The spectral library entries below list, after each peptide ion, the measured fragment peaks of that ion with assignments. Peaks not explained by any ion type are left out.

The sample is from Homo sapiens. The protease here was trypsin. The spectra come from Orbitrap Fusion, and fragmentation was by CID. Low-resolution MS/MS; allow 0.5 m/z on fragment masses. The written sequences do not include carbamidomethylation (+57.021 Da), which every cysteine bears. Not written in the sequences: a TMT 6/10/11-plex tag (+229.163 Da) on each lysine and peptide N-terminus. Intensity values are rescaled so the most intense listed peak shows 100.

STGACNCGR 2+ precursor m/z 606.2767
317.2 33 b(1)
475.2 22 b(3)
489.2 14 y(4)-NH3
546.3 49 b(4)
547.3 14 b(4) isotope
597.4 100 precursor-H2O^2
598.2 60 precursor-NH3^2
666.2 14 y(5)
706.4 39 b(5)
794.3 33 y(7)
820.4 18 b(6)
877.4 14 y(8)-H2O
895.3 38 y(8)
896.4 18 y(8) isotope
980.4 14 b(7)
1037.4 21 b(8)
Confidence: 99%

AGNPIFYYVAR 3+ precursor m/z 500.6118
246.1 6 y(2)
341.7 100 b(5)^2
345.3 8 y(3)
409.8 38 y(6)^2
415.4 60 b(6)^2
472.3 23 b(3)
494.7 6 precursor-H2O^3
508.3 15 y(4)
509.2 7 y(4) isotope
578.5 9 b(8)^2
628.0 13 b(9)^2
663.6 9 b(10)^2
671.4 32 y(5)
672.4 11 y(5) isotope
682.5 24 b(5)
683.4 7 b(5) isotope
818.5 74 y(6)
819.5 34 y(6) isotope
829.4 9 b(6)
Confidence: 99%